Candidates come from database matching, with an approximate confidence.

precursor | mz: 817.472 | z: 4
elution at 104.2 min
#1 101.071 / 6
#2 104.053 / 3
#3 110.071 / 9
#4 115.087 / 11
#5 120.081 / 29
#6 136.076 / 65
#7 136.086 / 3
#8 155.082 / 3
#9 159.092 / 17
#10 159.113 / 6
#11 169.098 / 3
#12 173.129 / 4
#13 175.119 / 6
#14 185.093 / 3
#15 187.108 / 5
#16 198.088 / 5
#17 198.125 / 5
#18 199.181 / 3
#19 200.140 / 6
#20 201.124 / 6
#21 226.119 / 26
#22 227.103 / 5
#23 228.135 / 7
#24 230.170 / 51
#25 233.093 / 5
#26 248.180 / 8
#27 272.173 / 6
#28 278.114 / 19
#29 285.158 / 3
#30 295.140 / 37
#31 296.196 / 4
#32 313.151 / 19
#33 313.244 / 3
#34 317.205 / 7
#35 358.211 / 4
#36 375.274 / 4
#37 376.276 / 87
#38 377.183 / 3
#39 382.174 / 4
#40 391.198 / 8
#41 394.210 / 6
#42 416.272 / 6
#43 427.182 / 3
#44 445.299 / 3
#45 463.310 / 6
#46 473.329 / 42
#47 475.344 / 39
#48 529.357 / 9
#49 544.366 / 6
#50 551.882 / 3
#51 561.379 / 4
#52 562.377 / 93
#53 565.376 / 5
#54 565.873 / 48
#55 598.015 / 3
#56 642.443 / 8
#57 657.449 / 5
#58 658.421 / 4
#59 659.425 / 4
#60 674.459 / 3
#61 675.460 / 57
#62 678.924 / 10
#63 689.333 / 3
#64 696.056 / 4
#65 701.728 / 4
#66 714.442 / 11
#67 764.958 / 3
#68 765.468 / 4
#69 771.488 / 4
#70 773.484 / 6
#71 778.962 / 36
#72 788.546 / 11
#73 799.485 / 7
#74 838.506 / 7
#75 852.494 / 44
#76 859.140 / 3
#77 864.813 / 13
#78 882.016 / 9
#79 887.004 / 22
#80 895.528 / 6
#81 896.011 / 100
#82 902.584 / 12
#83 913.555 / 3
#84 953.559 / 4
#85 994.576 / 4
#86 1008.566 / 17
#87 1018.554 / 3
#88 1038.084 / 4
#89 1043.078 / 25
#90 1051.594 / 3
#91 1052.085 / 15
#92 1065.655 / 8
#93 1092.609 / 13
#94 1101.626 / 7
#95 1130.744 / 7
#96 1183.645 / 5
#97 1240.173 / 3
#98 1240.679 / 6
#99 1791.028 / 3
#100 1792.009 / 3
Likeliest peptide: [TMT6plex]-SVLLMK[TMT6plex]PEAEFSPQSVYNLLSVK[TMT6plex]
Estimated probability: 99%
Competing matches: none
PTMs: a TMT 6/10/11-plex tag on the N-terminus, a TMT 6/10/11-plex tag on K6 and a TMT 6/10/11-plex tag on K23
Elemental formula: C142[13C]12H251N30[15N]3O41S
Theoretical neutral mass: 3265.8605 Da
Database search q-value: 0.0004
Protein match: Pregnancy zone protein (LOC506828, F1MJK3)
Residues: 599-621
Species: Bos taurus
Measured neutral mass: 3265.859 Da
Stretches of unproven order: P7-E8, P13-Q14
Fragment assignments: 376.28 (y1); 475.34 (y2); 562.38 (y3); 675.46 (y4); 788.55 (y5); 902.58 (y6); 1065.66 (y7); 317.21 (b1); 416.27 (b2); 529.36 (b3); 642.44 (b4); 773.48 (b5); 1130.74 (b6); 565.87 (b6++); 678.92 (b8++); 714.44 (b9++); 778.96 (b10++); 852.49 (b11++); 1791.03 (b12); 896.01 (b12++); 1008.57 (b14++); 1052.09 (b15++); 1101.63 (b16++); 1240.17 (b18++); 544.37 (y3-H2O); 657.45 (y4-H2O); 887.00 (b12-H2O++); 1043.08 (b15-H2O++); 1092.61 (b16-H2O++); 159.11 (int SV-CO); 169.10 (int SV-H2O); 173.13 (int LS-CO); 185.09 (int SP); 187.11 (int SV); 198.13 (int PQ-CO); 200.14 (int NL-CO); 201.12 (int LS); 226.12 (int PQ); 227.10 (int PE); 228.14 (int NL); 278.11 (int YN); 295.14 (int SPQ-H2O); 313.15 (int SPQ); 377.18 (int VYN); 391.20 (int YNL); 427.18 (int PEAE); 101.07 (immonium Q); 104.05 (immonium M); 120.08 (immonium F); 136.08 (immonium Y); 230.17 (intact tag); 1240.68 (b18++ iso1)

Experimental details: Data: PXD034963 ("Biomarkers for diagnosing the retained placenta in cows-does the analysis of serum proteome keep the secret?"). Taxonomy: Bos taurus. The protein sample was treated with trypsin for digestion. The measurements were made on Q Exactive.